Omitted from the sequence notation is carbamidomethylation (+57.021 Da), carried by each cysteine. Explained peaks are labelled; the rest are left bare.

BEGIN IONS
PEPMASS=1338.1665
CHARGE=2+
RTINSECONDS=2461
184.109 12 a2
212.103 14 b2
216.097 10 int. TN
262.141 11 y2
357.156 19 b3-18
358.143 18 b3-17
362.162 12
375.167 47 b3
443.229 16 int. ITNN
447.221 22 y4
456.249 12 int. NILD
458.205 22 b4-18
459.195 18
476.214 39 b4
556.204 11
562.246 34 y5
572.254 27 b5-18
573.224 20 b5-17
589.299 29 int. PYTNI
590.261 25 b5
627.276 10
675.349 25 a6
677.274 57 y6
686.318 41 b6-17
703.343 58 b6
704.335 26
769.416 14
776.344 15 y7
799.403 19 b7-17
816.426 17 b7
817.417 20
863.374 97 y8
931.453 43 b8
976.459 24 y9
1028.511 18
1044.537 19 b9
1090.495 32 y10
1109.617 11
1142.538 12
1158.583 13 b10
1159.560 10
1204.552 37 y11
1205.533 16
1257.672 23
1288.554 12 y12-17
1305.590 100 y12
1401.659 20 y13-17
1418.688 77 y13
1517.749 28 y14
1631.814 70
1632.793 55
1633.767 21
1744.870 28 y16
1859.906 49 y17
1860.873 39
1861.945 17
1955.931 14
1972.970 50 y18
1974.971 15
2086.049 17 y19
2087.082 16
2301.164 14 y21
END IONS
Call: NPYTNILDINVITNNISVDDNADK
Assignment confidence: 99%
PTMs: none | Error: +3.7 ppm | Matched intensity: 74% | Bonds covered: 20 of 23 | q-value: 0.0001 | Order taken from the database: N1-P2, N21-A22, D23-K24

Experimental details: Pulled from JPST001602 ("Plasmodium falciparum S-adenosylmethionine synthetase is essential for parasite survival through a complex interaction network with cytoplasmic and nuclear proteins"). Biotin labelling (50 µM); streptavidin bead enrichment; SP3 tryptic digestion; nanoLC on HSS-T3 C18 with a 40-min gradient; Orbitrap Exploris 480 positive-mode DDA Top10; label-free quantification in MaxQuant; three technical replicates. The proteins underwent trypsin digestion. The fragments were produced by HCD.